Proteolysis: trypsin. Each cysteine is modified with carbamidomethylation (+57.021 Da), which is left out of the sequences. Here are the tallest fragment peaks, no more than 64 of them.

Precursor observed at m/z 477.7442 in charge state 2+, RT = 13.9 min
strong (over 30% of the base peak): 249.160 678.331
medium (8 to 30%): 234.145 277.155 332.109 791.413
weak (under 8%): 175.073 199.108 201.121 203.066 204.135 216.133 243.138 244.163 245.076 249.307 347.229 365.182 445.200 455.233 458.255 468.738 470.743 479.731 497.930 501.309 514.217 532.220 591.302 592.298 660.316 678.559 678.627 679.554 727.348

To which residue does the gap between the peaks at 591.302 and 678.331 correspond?
Peak-to-peak difference 87.029; matches serine (S), residue mass 87.032.

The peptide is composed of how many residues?
Residue count: 8.

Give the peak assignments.
234.145: y2 | 347.229: y3 | 591.302: y5 | 678.331: y6 | 791.413: y7 | 277.155: b2 | 216.133: y2-18 | 458.255: y4-18 | 660.316: y6-18 | 249.160: a2 | 468.738: precursor-18^2 | 175.073: internal-SD-28 | 203.066: internal-SD | 245.076: internal-DE | 332.109: internal-SDE

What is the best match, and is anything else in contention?
YISDELSK
Probability: 0.99

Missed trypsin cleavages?
Missed sites: 0.